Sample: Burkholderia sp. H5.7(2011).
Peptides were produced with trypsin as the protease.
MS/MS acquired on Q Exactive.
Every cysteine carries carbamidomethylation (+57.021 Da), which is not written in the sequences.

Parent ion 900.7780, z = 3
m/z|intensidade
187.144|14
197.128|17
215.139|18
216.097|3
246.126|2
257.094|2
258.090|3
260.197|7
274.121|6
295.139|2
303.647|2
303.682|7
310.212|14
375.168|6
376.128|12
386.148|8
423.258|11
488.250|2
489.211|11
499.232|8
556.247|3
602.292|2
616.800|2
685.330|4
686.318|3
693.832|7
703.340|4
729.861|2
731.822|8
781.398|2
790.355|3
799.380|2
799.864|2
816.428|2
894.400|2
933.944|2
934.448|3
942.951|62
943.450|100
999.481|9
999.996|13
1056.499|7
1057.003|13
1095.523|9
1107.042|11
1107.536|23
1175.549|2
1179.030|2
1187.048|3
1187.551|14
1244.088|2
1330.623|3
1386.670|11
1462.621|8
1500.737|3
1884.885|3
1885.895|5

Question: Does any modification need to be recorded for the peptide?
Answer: No modifications to list.

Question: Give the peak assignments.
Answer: 260.197 is y2 +LK; 423.258 is y3 +Y; 781.398 is y7; 1095.523 is y11; 616.800 is y12++ +H; 1386.670 is y14 +GP; 693.832 is y14++; 1884.885 is y18; 942.951 is y18++; 999.481 is y19++ +L; 1056.499 is y20++ +N; 1107.042 is y21++ +T; 1187.048 is y22++ +C; 215.139 is b2 +IT; 488.250 is b4 +LC; 703.340 is b6 +TN; 816.428 is b7 +L; 933.944 is y18-H2O++; 934.448 is y18-NH3++; 197.128 is b2-H2O; 310.212 is b3-H2O; 685.330 is b6-H2O; 686.318 is b6-NH3; 187.144 is a2; 216.097 is internal-TN; 246.126 is internal-LC-CO; 258.090 is internal-PC; 274.121 is internal-LC; 375.168 is internal-TLC; 376.128 is internal-CTN; 386.148 is internal-PCQ; 489.211 is internal-LCTN; 499.232 is internal-LPCQ; 943.450 is y18++ 13C; 1057.003 is y20++ 13C; 1107.536 is y21++ 13C; 1885.895 is y18 13C

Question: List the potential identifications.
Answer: ITLCTNLPCQLGPHGGAEATADYLK - 99%

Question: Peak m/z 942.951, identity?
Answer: m/z 942.951 is identified as y18++, representing the last 18 residues (PCQLGPHGGAEATADYLK), charge 2+.